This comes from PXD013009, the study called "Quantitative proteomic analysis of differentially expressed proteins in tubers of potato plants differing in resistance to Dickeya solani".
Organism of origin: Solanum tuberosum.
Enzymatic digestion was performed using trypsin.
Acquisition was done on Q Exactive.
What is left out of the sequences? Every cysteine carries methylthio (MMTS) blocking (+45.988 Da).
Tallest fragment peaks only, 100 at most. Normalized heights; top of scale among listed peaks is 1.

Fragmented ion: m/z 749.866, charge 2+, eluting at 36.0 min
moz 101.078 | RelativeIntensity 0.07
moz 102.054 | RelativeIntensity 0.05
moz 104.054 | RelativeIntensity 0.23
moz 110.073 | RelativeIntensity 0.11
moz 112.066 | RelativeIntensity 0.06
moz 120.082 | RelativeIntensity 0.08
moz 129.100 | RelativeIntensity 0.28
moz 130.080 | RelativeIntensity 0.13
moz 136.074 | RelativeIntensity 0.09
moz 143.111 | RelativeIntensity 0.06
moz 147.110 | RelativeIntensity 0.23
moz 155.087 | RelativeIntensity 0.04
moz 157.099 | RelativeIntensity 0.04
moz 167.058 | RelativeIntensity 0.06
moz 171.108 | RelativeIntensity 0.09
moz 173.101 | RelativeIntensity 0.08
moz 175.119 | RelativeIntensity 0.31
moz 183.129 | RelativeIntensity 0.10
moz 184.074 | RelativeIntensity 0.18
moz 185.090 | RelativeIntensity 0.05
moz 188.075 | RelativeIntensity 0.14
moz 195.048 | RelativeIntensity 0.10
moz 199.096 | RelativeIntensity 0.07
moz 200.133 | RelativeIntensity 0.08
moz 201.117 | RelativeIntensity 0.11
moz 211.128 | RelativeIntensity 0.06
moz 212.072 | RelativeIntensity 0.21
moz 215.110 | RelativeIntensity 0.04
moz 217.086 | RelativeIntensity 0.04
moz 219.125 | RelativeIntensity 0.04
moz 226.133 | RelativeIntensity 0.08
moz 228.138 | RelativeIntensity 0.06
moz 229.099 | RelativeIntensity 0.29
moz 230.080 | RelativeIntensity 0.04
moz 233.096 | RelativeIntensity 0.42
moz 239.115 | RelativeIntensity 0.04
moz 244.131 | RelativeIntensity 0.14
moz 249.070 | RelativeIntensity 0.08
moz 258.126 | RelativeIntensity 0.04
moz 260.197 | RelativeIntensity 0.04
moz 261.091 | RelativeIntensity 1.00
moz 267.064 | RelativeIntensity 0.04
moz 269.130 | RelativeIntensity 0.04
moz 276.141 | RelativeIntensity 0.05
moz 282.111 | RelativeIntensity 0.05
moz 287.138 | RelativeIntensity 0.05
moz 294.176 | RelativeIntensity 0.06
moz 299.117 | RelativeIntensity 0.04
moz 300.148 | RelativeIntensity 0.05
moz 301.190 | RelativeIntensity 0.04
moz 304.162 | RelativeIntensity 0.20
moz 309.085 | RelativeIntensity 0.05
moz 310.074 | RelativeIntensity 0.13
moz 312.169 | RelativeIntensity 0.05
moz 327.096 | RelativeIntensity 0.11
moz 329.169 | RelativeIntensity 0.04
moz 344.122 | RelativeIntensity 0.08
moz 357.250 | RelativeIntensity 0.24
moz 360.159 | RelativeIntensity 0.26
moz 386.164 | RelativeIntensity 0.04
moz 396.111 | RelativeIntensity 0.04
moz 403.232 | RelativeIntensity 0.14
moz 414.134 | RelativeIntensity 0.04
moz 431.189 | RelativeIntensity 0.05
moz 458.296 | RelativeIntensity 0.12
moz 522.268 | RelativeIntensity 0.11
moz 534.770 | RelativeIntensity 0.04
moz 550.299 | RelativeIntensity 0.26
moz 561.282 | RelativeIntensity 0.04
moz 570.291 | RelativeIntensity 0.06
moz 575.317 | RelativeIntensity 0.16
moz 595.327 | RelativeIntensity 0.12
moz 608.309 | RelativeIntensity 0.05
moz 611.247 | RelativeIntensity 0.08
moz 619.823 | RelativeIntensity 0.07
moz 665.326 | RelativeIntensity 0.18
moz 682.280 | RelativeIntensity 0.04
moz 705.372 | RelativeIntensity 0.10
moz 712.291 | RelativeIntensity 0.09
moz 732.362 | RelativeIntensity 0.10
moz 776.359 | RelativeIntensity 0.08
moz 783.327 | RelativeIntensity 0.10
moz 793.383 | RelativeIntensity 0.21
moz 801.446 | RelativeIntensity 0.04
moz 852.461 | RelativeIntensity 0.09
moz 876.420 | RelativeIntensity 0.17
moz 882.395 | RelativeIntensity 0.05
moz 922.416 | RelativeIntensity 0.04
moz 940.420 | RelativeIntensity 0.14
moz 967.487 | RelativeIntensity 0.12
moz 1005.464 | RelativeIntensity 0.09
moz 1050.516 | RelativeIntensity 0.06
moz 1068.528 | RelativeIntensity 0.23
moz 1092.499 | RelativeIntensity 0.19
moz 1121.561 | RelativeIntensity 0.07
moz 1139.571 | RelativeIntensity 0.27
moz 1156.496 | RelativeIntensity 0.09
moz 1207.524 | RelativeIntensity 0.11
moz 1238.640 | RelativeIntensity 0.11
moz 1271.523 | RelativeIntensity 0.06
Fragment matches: y1 +K (147.11), y2 +I (260.20), y3 +P (357.25), y4 +T (458.30), y7 +EQH (852.46), y8 +D (967.49), y9 +T (1068.53), y9(2+) (534.77), y10 +A (1139.57), y10(2+) (570.29), y11 +V (1238.64), y11(2+) (619.82), b2 +ME (261.09), b3 +V (360.16), y9-18 (1050.52), y10-18 (1121.56), y10-18(2+) (561.28), a2 (233.10), imm. E (102.05), imm. M (104.05), imm. H (110.07)
Match: MEVATDEQHTPIK
Posterior probability: 99%
Alternative assignments: nothing close
Formula: C63H103N17O23S
Backbone bonds with an ion: 9 of 12
Observed mass: 1497.717 Da
Residues the ladder does not order: M1-E2, E7-H9
Looks chimeric with: NNDSEM(ox)QDFVER [z=2] - y1 (175.12), y2 (304.16), b3 (344.12), y3 (403.23), y4 (550.30), y5 (665.33), y6 (793.38), y7 (940.42), y9 (1156.50), y10 (1271.52)